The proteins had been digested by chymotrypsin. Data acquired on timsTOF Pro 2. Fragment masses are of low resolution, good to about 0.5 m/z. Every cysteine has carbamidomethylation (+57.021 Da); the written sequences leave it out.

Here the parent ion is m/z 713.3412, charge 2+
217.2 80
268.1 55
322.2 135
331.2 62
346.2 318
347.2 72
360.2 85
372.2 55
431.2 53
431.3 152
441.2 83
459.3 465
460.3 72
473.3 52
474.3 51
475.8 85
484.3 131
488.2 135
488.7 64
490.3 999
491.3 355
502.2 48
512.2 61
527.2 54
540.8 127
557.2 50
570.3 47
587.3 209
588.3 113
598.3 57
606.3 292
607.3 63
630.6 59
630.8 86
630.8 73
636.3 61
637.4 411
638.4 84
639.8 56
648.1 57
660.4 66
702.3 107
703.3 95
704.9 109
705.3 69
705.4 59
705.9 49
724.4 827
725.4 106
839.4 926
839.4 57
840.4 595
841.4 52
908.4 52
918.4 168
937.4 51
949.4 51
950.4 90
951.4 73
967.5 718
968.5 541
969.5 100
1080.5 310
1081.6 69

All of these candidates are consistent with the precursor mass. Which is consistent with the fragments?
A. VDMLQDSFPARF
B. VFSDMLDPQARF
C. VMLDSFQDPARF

The answer is A. Matching b and y ions: 15 for A, 2 for B and 7 for C.

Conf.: 99%
Annotation:
y2	322.2
b3	346.2
a4	431.3
b4-H2O	441.2
b4	459.3
b4 isotope	460.3
y4-NH3	473.3
y8 2+	484.3
y4	490.3
y4 isotope	491.3
y9 2+	540.8
b5-NH3	570.3
b5	587.3
y10 2+	606.3
b11 2+	630.8
y5	637.4
y5 isotope	638.4
b6	702.3
y6	724.4
y6 isotope	725.4
y7	839.4
a8	908.4
b8-H2O	918.4
y8-H2O	949.4
y8-NH3	950.4
y8	967.5
y8 isotope	968.5
y9	1080.5
y9 isotope	1081.6